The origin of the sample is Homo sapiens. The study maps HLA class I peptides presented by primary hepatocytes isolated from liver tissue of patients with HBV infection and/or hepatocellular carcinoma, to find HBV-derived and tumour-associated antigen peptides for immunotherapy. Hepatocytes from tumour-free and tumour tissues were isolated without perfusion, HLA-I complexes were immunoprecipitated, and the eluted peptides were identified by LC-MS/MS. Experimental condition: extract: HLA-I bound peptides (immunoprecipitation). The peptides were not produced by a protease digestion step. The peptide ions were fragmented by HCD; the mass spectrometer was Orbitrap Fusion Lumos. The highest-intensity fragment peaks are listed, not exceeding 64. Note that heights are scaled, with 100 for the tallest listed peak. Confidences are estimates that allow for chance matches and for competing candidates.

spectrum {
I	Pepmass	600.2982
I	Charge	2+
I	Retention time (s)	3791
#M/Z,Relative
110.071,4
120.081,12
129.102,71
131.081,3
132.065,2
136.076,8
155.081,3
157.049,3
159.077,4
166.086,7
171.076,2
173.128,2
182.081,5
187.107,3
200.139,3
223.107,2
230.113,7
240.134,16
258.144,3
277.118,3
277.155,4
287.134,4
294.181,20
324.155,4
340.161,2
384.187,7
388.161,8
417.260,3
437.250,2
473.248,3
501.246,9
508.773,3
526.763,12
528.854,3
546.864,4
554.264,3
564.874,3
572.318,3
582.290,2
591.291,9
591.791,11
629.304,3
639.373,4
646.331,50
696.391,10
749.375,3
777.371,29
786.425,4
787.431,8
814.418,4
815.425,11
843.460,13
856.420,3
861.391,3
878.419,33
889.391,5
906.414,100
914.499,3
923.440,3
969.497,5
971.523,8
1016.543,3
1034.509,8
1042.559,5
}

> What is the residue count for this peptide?
It contains 10 residues.

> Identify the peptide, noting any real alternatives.
RLFGGDMEKF
Estimated confidence: 0.99
Could also be: -

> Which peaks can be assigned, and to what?
906.414 b8, 646.331 b6, 878.419 a8, 777.371 b7, 294.181 y2, 240.134 int(EK-H2O), 120.081 imm. F, 591.791 precursor-H2O^2+ M+1, 591.291 precursor-H2O^2+, 1034.509 b9, 166.086 y1, 889.391 b8-NH3, 277.155 y2-NH3, 629.304 b6-NH3, 554.264 y4, 417.260 b3, 258.144 int(EK), 749.375 a7

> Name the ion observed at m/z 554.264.
m/z 554.264 = y4; the last 4 residues (MEKF), charge 1+.

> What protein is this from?
Rho GTPase-activating protein 4 (ARHGAP4, P98171), residues 503 to 512.

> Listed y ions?
y1, y2 and y4.